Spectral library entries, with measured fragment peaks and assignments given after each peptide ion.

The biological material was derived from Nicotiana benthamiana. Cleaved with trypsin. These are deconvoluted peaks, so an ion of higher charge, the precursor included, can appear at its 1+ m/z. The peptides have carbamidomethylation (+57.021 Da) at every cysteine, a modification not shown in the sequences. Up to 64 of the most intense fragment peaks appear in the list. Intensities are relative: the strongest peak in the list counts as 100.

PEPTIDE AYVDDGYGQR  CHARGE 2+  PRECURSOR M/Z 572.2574
110.0711 2
129.1021 3
130.0861 1
131.1177 4
136.0755 49 immonium Y
143.1178 2
144.0653 2
147.1127 3
169.0969 1
175.1187 7 y1+
187.1073 2 int VD-CO
189.0868 5
199.0711 2
200.1392 3
207.1126 84 a2+
209.1027 1
215.1023 3 int VD
217.0816 4
218.1497 2
225.1231 3
228.1340 2
235.1075 52 b2+
235.1433 7 int YV-CO
242.1496 9
263.1388 2 int YV
303.1777 1 y2+
313.1141 3
315.2028 1
330.1296 2 int VDD
331.1244 6
334.1756 4 b3+
343.1719 2 y3-NH3+
355.2088 6
360.1985 9 y3+
378.1653 2 int YVD
444.2084 2
468.2940 2
506.7451 1
523.2616 5 y4+
539.3293 5
554.2552 2
563.2649 2
580.2831 34 y5+
589.2674 4
660.3056 6
678.2847 2 y6-NH3+
695.3096 36 y6+
699.3594 18
709.3415 2
789.3466 9
792.3252 3 y7-H2O+
793.3119 3 y7-NH3+
810.3364 100 y7+
812.4444 7
822.4258 2
891.3928 2 y8-H2O+
892.3806 2 y8-NH3+
902.4319 17
909.4038 91 y8+
926.4893 8
1001.4751 2
1013.4596 2
1072.4662 3 y9+
1142.5406 14
ID confidence: 99%

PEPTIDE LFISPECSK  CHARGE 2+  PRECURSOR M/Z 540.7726
101.0709 4
102.0548 6 immonium E
120.0807 39 immonium F
129.1021 9 y1-H2O+
130.0862 3 y1-NH3+
136.0756 16
143.1177 15
147.1125 6 y1+
157.0971 3
157.1332 2
159.1126 2
171.1126 27
173.1286 3 int IS-CO
175.1188 8
183.1496 3
185.1285 3
185.1645 10
199.1806 2
201.1234 7 int IS
211.1443 3
213.1602 4
233.1646 73 a2+
239.1758 3
244.0933 2
249.1451 8
261.1597 51 b2+
262.0858 3
284.1969 29
340.1977 2
348.1916 3 int FIS
349.1506 4
354.1558 2 y6++
355.2713 3
374.2442 3 b3+
383.2663 4
387.1335 3 int PEC
394.1754 11 y3+
400.2301 27
405.7213 4
437.2517 2
474.1653 4 int SPEC
479.2727 2
480.2542 3
496.1873 3
497.2826 100
523.2170 2 y4+
600.2985 5
608.3167 3
620.2697 63 y5+
623.2258 2
626.3294 2
627.3289 3
689.2924 3 y6-H2O+
707.3019 67 y6+
740.2802 2
740.3692 6
741.3686 6
802.3777 2 y7-H2O+
810.4337 3
820.3853 70 y7+
924.4780 4
967.4550 14 y8+
981.4993 14
1079.4977 15
ID confidence: 99%

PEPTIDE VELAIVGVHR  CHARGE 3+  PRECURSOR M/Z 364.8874
102.0547 12 immonium E
110.0711 50 immonium H
114.0912 35
120.0806 23
123.0803 10
128.1068 83
129.1021 16
141.1020 11
143.1178 12
147.1125 15
155.1177 14
157.1334 26
171.1121 7
175.1188 42 y1+
183.1124 18
185.1282 26
185.1647 8
197.1283 9
199.1072 7
200.1391 71
201.1232 45 a2+
204.1339 8
207.1125 11
215.1387 19
229.1178 28 b2+
237.1275 7
241.1910 22
243.1338 13
251.1502 10
290.1617 8
298.2115 7 int LAI
305.1369 8
307.1154 12
308.1716 27
312.1774 7 y2+
345.2242 44
347.1488 14
405.2536 8
413.2387 6 b4+
431.2397 12
446.2719 71
458.3085 16
460.2511 66
468.2672 72 y4+
501.2464 13
559.3557 61
567.3356 90 y5+
573.3345 40
587.3459 11
615.3784 7
631.3496 10
678.4042 11
680.4196 35 y6+
696.4144 100
751.4571 28 y7+
831.4819 19
866.5200 67
961.5937 7
971.5771 30
979.6055 10
989.5881 70
1041.5839 15
1059.5935 20
1092.5647 48
ID confidence: 95%

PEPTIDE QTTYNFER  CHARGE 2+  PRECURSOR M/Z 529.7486
101.0709 7 a1+
120.0808 5 immonium F
127.0866 3
129.1022 20
130.0864 3
131.1179 6
136.0757 17 immonium Y
140.0705 3
143.1178 5
147.1127 6
171.1127 4
175.1189 15 y1+
176.0197 4
184.1080 6
185.0920 7
185.1648 12
187.1077 18
199.1805 5
212.1028 8 b2-H2O+
213.1598 3
225.1233 3
227.1754 6
229.1183 12
230.0771 26
230.1499 10
237.1235 4
242.1499 8
244.1658 4
295.1154 100
298.1407 4
304.1616 6 y2+
315.2040 4
318.1663 8
343.1613 3
416.2506 3
446.2350 4
446.2725 5
451.2300 10 y3+
512.3103 3
548.2469 5 y4-NH3+
560.3591 4
565.2728 25 y4+
576.2413 3
586.3553 3
587.3578 7
688.4146 6
698.3924 4
715.4182 3
728.3351 18 y5+
737.3459 4
801.3430 7
815.4741 5
816.4767 20
829.3832 28 y6+
832.3773 5
846.3835 12
869.3795 4
890.4584 3
926.5226 6
927.5080 3
930.4306 7 y7+
1004.4576 5
1022.4698 8
1040.4783 43
ID confidence: 99%